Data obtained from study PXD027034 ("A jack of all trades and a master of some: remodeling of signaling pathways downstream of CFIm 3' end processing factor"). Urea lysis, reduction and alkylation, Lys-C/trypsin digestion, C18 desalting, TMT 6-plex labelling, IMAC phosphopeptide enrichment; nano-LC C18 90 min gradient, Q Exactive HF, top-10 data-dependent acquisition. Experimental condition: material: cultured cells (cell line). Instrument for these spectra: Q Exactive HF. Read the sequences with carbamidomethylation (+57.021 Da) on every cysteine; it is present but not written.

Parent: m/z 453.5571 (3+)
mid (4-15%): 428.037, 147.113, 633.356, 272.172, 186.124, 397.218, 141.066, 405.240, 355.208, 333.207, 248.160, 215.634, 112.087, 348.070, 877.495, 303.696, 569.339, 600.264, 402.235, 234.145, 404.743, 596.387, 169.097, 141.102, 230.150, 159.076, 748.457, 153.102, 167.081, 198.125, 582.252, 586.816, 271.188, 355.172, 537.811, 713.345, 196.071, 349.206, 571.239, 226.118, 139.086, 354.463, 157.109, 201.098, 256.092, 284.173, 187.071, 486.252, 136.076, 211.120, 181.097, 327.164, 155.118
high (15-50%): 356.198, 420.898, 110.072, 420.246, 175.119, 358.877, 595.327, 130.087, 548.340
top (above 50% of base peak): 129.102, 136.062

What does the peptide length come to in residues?
12 residues in total.

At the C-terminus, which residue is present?
K = lysine.

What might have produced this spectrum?
ADS[+79.9663]KESLKATTK
Estimated probability: 0.98
Not ruled out: none

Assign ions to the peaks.
129.102 y1-H2O, 130.087 y1-NH3, 147.113 y1, 159.076 a2, 187.071 b2, 230.150 y2-H2O, 248.160 y2, 256.092 b3-H3PO4, 349.206 y3, 402.235 y4-H2O, 420.246 y4, 420.898 precursor-H3PO4+++, 537.811 y10-H3PO4++, 548.340 y5, 595.327 y11-H3PO4++, 600.264 b6-H3PO4, 713.345 b7-H3PO4, 748.457 y7, 877.495 y8

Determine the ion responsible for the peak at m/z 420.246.
Ion y4 is the peak at m/z 420.246: the last 4 residues (ATTK), charge 1+.